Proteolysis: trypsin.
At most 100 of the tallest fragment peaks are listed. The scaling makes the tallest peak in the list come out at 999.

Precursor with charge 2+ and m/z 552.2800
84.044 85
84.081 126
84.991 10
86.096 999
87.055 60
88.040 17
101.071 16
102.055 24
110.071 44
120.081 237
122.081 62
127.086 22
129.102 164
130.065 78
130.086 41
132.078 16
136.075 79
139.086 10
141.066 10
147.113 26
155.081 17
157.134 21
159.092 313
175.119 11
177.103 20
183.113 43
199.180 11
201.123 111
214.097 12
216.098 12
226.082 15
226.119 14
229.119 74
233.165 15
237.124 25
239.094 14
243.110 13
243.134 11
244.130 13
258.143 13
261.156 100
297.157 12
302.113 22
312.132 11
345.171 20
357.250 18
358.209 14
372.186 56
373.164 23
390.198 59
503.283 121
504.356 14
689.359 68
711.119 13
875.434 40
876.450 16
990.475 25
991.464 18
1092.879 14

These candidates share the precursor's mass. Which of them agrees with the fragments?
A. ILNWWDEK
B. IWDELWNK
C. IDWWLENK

Chosen: C (IDWWLENK).

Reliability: confident
Peak identities:
- 86.10: L/I immonium
- 159.09: W immonium
- 129.10: y1-H2O
- 84.08: K-NH3 immonium
- 503.28: y4
- 201.12: a2
- 261.16: y2
- 84.04: E-H2O immonium
- 229.12: b2
- 689.36: y5
- 87.06: N immonium
- 390.20: y3
- 372.19: y3-H2O
- 130.09: y1-NH3
- 875.43: y6
- 147.11: y1
- 990.48: y7
- 102.06: E immonium
- 373.16: int. WW
- 302.11: int. DW
- 345.17: int. WW-CO
- 88.04: D immonium
- 244.13: y2-NH3
- 243.13: int. LE